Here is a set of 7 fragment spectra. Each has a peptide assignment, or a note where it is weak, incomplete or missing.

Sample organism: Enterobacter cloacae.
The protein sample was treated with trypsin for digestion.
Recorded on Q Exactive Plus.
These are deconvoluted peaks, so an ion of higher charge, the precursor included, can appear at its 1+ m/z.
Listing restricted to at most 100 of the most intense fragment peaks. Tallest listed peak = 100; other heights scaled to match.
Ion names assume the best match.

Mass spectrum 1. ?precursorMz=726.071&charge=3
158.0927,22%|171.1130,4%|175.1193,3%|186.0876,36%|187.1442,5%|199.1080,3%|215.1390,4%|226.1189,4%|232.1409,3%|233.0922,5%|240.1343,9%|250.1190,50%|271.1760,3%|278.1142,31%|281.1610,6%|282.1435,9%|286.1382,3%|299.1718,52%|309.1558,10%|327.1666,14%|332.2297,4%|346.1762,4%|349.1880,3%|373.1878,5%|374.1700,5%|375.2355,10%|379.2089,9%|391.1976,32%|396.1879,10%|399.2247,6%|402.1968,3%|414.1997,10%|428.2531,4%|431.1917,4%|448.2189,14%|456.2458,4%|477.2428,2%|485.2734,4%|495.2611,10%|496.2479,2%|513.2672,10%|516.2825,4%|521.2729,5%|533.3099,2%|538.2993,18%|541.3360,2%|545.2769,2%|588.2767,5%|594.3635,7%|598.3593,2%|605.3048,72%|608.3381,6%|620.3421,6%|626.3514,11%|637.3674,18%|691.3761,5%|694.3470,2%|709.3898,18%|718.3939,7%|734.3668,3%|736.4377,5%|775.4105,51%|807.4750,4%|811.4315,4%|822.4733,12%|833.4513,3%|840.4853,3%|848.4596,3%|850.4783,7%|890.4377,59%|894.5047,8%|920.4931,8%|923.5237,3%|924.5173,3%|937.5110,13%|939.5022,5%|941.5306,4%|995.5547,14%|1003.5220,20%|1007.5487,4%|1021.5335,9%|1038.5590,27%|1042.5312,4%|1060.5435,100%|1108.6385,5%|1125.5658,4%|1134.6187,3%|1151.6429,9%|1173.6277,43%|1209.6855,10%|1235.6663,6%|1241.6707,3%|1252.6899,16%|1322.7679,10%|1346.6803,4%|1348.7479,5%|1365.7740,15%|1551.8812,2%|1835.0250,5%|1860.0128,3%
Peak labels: 158.0927 [a2] | 186.0876 [b2] | 271.1760 [a3] | 281.1610 [b3-H2O] | 282.1435 [b3-NH3] | 299.1718 [b3] | 309.1558 [internal PTQ-H2O] | 327.1666 [internal PTQ] | 375.2355 [y3] | 402.1968 [internal TSNV] | 414.1997 [internal PTQS] | 428.2531 [internal QSVL] | 513.2672 [internal PTQSV] | 521.2729 [y4-NH3] | 538.2993 [y4] | 620.3421 [y5-NH3] | 626.3514 [internal PTQSVL] | 637.3674 [y5] | 694.3470 [b7-H2O] | 736.4377 [y6] | 811.4315 [b8] | 833.4513 [y7-NH3] | 850.4783 [y7] | 920.4931 [y8-NH3] | 924.5173 [b9] | 937.5110 [y8] | 1007.5487 [b10-H2O] | 1021.5335 [y9-NH3] | 1038.5590 [y9] | 1134.6187 [y10-NH3] | 1151.6429 [y10] | 1235.6663 [y11-NH3] | 1252.6899 [y11] | 1348.7479 [y12-NH3] | 1365.7740 [y12] | 1551.8812 [y14] | 1860.0128 [y17-H2O]
Proposed peptide: NAIPTQSVLTITSNVVYGK[+43.0058]K
ID confidence: 80%
Other candidates: NAIPTQSVLTITSNVVYGKK[+43.0058] [5%]
The fragments leave the site open.

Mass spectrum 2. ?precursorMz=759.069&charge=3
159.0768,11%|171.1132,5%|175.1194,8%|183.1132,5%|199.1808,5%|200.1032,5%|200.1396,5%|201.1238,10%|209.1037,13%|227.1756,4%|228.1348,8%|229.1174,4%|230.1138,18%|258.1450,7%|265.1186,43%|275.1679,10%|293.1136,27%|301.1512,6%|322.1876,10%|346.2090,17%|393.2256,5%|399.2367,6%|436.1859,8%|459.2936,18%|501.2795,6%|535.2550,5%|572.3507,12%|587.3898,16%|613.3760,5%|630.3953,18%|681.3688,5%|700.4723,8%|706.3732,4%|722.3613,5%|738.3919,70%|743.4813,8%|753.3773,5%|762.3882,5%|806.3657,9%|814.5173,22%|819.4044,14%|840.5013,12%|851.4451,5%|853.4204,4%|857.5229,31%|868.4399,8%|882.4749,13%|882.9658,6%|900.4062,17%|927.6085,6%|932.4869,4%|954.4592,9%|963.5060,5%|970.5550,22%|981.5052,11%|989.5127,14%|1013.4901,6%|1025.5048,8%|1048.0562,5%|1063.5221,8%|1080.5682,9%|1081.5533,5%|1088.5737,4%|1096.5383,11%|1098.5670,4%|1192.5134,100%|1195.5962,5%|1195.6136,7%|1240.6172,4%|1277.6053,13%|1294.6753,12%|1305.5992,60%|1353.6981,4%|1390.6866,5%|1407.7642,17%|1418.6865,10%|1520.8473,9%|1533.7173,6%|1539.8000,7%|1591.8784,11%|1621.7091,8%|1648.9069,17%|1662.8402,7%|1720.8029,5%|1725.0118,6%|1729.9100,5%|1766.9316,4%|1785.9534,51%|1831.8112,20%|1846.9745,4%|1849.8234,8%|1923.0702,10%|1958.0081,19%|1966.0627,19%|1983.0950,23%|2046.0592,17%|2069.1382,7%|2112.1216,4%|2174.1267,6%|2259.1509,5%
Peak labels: 258.1450 [y2-NH3] | 265.1186 [a2] | 293.1136 [b2] | 346.2090 [y3] | 399.2367 [internal NIK[+43.0058]] | 459.2936 [y4] | 630.3953 [y5] | 743.4813 [y6] | 806.3657 [b6] | 840.5013 [y7-NH3] | 857.5229 [y7] | 1048.0562 [y18-NH3²⁺] | 1192.5134 [b10] | 1277.6053 [a11] | 1305.5992 [b11] | 1390.6866 [a12] | 1418.6865 [b12] | 1725.0118 [y15] | 1966.0627 [y17-NH3] | 1983.0950 [y17] | 2112.1216 [y18]
Proposed peptide: YEEEVRPSSDIINIK[+43.0058]IAQK
ID confidence: 90%

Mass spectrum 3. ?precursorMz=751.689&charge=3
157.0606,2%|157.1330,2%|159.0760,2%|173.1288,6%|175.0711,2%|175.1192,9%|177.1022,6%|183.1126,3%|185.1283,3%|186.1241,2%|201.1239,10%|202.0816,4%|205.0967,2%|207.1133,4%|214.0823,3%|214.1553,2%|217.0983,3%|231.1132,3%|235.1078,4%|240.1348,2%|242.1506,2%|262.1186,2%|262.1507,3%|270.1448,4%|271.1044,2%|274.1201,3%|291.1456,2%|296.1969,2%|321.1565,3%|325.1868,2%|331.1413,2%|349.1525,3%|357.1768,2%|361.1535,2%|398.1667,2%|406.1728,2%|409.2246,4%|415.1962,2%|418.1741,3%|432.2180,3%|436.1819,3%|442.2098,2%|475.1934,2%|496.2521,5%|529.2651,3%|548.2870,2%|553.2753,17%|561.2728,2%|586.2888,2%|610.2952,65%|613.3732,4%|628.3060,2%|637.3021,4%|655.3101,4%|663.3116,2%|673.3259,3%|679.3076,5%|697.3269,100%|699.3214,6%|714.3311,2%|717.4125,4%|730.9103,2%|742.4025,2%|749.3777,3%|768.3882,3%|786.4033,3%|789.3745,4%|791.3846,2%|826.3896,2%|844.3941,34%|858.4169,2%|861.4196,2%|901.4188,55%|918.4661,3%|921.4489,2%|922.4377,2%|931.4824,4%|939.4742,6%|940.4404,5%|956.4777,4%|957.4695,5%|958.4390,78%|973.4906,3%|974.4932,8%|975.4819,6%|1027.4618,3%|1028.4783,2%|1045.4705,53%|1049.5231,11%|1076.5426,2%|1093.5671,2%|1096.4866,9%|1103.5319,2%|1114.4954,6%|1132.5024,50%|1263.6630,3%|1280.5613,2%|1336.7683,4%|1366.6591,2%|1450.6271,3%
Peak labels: 157.0606 [internal SS-H2O] | 173.1288 [a2] | 175.0711 [internal SS] | 175.1192 [y1] | 177.1022 [internal GF-CO] | 183.1126 [b2-H2O] | 201.1239 [b2] | 202.0816 [internal SGG] | 205.0967 [internal GF] | 207.1133 [internal FS-CO] | 217.0983 [internal FS-H2O] | 235.1078 [internal FS] | 262.1186 [internal GGF] | 262.1507 [y2] | 270.1448 [b3-H2O] | 349.1525 [internal GGFS] | 357.1768 [b4-H2O] | 409.2246 [y3] | 442.2098 [y9-H2O²⁺] | 496.2521 [y4] | 529.2651 [b5-NH3] | 553.2753 [y5] | 586.2888 [b6-NH3] | 610.2952 [y6] | 697.3269 [y7] | 786.4033 [b8-NH3] | 826.3896 [y8-H2O] | 844.3941 [y8] | 901.4188 [y9] | 956.4777 [b11-H2O] | 957.4695 [b11-NH3] | 958.4390 [y10] | 974.4932 [b11] | 1027.4618 [y11-H2O] | 1045.4705 [y11] | 1114.4954 [y12-H2O] | 1132.5024 [y12] | 1450.6271 [y16]
Proposed peptide: ISSSK[+43.0058]GSLGGGFSSGGFSGGSFSR
ID confidence: 90%

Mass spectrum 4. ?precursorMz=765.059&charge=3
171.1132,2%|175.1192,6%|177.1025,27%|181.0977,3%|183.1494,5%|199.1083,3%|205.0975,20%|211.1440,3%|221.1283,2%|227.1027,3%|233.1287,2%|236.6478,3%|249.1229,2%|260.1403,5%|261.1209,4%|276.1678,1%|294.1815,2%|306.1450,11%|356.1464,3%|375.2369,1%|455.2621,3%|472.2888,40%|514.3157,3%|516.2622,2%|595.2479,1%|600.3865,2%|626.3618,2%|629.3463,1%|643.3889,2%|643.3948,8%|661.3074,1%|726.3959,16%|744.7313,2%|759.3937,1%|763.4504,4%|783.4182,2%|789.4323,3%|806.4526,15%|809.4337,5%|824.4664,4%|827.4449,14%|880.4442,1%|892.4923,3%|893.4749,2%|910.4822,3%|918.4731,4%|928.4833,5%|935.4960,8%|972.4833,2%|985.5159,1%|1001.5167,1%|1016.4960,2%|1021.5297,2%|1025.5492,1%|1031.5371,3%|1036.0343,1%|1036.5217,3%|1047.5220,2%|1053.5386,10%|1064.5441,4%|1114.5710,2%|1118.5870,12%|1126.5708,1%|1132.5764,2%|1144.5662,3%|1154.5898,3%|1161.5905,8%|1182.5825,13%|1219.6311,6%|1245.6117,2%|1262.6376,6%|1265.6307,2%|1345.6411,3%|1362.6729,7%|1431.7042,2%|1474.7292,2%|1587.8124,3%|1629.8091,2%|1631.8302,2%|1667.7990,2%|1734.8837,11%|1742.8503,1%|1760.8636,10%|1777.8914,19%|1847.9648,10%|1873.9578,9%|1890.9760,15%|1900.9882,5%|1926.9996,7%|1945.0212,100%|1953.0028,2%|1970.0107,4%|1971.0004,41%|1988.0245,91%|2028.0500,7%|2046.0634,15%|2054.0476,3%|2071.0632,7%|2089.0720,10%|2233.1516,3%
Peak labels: 171.1132 [internal TP-CO] | 175.1192 [y1] | 177.1025 [a2] | 181.0977 [internal TP-H2O] | 183.1494 [internal PL-CO] | 199.1083 [internal TP] | 205.0975 [b2] | 211.1440 [internal PL] | 221.1283 [internal FT-CO] | 227.1027 [internal PE] | 236.6478 [y4²⁺] | 249.1229 [internal FT] | 306.1450 [b3] | 356.1464 [internal PEE] | 375.2369 [y3] | 455.2621 [y4-NH3] | 472.2888 [y4] | 514.3157 [internal PLFR] | 626.3618 [y5-NH3] | 643.3889 [y5] | 726.3959 [internal PLFRPD] | 789.4323 [y6-NH3] | 806.4526 [y6] | 880.4442 [y14-H2O²⁺] | 918.4731 [y7-NH3] | 935.4960 [y7] | 985.5159 [y16-H2O²⁺] | 1031.5371 [b9] | 1036.0343 [y17-H2O²⁺] | 1036.5217 [y17-NH3²⁺] | 1064.5441 [y8] | 1114.5710 [b10-H2O] | 1132.5764 [b10] | 1144.5662 [y9-NH3] | 1161.5905 [y9] | 1245.6117 [y10-NH3] | 1262.6376 [y10] | 1474.7292 [y12] | 1760.8636 [y14-NH3] | 1777.8914 [y14] | 1873.9578 [y15-NH3] | 1890.9760 [y15] | 1970.0107 [y16-H2O] | 1971.0004 [y16-NH3] | 1988.0245 [y16] | 2071.0632 [y17-H2O] | 2089.0720 [y17]
Proposed peptide: GFTPLFRPDTPEEYK[+43.0058]PTVR
ID confidence: 90%

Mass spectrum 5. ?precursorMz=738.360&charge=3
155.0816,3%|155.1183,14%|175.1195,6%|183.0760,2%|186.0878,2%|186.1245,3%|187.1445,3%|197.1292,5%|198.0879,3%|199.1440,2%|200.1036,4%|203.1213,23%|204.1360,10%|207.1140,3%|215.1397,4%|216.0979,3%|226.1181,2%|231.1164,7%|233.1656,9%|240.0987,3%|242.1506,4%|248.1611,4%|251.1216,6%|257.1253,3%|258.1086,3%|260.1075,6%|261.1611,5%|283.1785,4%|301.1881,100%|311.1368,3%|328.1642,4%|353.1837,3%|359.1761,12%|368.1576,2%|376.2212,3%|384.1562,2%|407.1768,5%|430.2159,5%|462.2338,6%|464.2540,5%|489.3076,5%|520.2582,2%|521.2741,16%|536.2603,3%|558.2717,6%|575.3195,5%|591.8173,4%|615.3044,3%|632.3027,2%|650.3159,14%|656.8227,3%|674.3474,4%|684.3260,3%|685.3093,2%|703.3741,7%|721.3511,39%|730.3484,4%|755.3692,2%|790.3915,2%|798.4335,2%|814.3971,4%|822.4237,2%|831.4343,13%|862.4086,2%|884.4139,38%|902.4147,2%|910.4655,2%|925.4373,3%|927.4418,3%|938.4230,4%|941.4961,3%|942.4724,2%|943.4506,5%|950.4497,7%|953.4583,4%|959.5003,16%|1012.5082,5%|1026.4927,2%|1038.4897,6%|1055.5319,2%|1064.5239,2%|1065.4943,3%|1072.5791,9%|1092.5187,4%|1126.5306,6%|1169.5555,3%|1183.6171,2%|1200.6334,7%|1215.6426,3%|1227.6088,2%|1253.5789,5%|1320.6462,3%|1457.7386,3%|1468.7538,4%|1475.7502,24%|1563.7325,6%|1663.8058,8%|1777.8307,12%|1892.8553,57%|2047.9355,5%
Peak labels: 155.0816 [internal PG] | 186.0878 [internal QG] | 186.1245 [y2-H2O] | 187.1445 [internal LT-CO] | 197.1292 [internal LT-H2O] | 198.0879 [internal SQ-H2O] | 200.1036 [internal QA] | 203.1213 [a2] | 204.1360 [y2] | 215.1397 [internal LT] | 216.0979 [internal SQ] | 231.1164 [b2] | 240.0987 [internal AEG-H2O] | 242.1506 [internal QL] | 257.1253 [internal AQG] | 258.1086 [internal AEG] | 260.1075 [internal MQ] | 283.1785 [y3-H2O] | 301.1881 [y3] | 328.1642 [internal QAQ] | 359.1761 [b3] | 430.2159 [b4] | 464.2540 [y4] | 521.2741 [y5] | 558.2717 [b5] | 632.3027 [y6-H2O] | 650.3159 [y6] | 656.8227 [b12-NH3²⁺] | 684.3260 [b7-H2O] | 685.3093 [b7-NH3] | 721.3511 [y7] | 884.4139 [y8] | 943.4506 [b9] | 1026.4927 [b10-H2O] | 1038.4897 [y9-NH3] | 1055.5319 [y9] | 1169.5555 [y10] | 1253.5789 [y11-NH3] | 1563.7325 [b14]
Proposed peptide: VMQAQGSQLTNK[+43.0058]YAEGYPGK
ID confidence: 90%

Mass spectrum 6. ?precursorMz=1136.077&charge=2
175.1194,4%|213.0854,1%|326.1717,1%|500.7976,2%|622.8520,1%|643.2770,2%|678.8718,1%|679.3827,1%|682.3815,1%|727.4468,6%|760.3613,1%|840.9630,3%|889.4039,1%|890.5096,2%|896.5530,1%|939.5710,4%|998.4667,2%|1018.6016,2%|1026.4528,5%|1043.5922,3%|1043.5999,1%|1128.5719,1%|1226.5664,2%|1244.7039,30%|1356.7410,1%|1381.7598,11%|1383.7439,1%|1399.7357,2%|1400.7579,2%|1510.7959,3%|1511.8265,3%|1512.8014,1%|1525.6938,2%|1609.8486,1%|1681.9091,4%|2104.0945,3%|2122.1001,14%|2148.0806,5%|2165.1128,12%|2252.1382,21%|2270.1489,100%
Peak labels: 175.1194 [y1] | 213.0854 [b2-H2O] | 326.1717 [b3-H2O] | 622.8520 [y10²⁺] | 643.2770 [b6-H2O] | 682.3815 [y11-H2O²⁺] | 727.4468 [y6] | 760.3613 [b7] | 840.9630 [y14²⁺] | 889.4039 [b8] | 890.5096 [y7] | 998.4667 [a9] | 1018.6016 [y8] | 1026.4528 [b9] | 1244.7039 [y10] | 1381.7598 [y11] | 1510.7959 [y12] | 1525.6938 [b13-H2O] | 1609.8486 [y13] | 2270.1489 [precursor]
Proposed peptide: ETLMDAVEHPEKYPQLTIR isolated at M+1
ID confidence: 99%

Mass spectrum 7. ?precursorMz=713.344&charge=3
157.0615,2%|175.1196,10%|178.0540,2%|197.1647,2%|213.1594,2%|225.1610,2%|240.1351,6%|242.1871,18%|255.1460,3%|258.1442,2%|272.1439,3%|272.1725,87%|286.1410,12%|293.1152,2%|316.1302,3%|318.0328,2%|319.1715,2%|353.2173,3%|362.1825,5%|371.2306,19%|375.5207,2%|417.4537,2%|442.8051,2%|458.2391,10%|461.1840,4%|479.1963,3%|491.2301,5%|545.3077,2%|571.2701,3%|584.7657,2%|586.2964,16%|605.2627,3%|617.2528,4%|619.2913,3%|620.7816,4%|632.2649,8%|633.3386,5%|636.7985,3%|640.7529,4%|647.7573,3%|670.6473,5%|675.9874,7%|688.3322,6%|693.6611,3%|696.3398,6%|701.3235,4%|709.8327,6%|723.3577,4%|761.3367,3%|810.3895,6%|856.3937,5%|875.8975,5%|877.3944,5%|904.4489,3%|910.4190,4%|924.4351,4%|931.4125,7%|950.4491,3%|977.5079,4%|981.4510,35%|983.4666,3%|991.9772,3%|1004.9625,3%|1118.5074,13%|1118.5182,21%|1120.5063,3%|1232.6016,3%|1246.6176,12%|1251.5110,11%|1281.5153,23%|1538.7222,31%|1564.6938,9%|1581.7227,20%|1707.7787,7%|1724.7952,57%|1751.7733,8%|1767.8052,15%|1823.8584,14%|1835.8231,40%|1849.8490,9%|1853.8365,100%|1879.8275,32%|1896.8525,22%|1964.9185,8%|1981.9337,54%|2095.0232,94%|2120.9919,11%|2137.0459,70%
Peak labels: 175.1196 [y1] | 225.1610 [b2-NH3] | 242.1871 [b2] | 255.1460 [y2-NH3] | 272.1725 [y2] | 353.2173 [b3-H2O] | 362.1825 [y6²⁺] | 371.2306 [b3] | 458.2391 [y4] | 461.1840 [internal EWY-H2O] | 479.1963 [internal EWY] | 491.2301 [y9²⁺] | 586.2964 [y5] | 636.7985 [y11-NH3²⁺] | 701.3235 [y12-NH3²⁺] | 709.8327 [y12²⁺] | 723.3577 [y6] | 810.3895 [y7] | 875.8975 [y14-NH3²⁺] | 924.4351 [y8] | 981.4510 [y9] | 1118.5074 [y10] | 1564.6938 [y13-NH3] | 1581.7227 [y13] | 1767.8052 [y14] | 1849.8490 [b15-NH3] | 1879.8275 [y15-NH3] | 1896.8525 [y15]
Proposed peptide: IKEWYEK[+43.0058]HGNSHQGEPR
ID confidence: 75%